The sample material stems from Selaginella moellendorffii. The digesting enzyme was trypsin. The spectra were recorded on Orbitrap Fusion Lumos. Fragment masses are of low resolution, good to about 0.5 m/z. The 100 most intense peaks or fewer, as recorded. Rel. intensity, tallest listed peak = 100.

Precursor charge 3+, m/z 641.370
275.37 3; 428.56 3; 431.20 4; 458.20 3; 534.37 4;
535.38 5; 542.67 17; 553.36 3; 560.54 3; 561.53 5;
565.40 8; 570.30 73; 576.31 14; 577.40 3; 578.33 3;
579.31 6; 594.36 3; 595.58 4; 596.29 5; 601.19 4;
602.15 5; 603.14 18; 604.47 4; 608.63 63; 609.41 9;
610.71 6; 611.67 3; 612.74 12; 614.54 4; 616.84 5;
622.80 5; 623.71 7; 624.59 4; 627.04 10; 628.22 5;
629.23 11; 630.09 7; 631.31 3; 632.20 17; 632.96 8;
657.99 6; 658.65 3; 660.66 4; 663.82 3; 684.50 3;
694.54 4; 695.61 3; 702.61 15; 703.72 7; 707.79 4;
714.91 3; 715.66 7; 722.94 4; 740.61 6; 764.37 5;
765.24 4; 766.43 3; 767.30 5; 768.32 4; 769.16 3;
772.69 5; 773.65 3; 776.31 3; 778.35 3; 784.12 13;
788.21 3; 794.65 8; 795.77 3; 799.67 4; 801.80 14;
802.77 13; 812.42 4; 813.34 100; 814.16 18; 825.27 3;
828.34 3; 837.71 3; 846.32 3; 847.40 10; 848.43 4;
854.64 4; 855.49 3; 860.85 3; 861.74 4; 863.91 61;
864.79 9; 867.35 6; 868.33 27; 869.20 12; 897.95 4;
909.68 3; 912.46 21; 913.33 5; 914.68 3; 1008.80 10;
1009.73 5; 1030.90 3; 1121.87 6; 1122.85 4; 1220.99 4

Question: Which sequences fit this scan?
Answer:
#1 VPTPNVSVVDLVVNVDKK, secure

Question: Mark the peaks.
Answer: 275.37 = y_2; 542.67 = y_15+++; 570.30 = y_16-H2O+++; 576.31 = y_16+++; 608.63 = b_6; 702.61 = y_6; 703.72 = y_6 isotope; 794.65 = b_8; 795.77 = b_8 isotope; 801.80 = y_7; 813.34 = y_15++; 863.91 = y_16++; 912.46 = y_17++; 1008.80 = b_10; 1009.73 = b_10 isotope; 1121.87 = b_11; 1122.85 = b_11 isotope; 1220.99 = b_12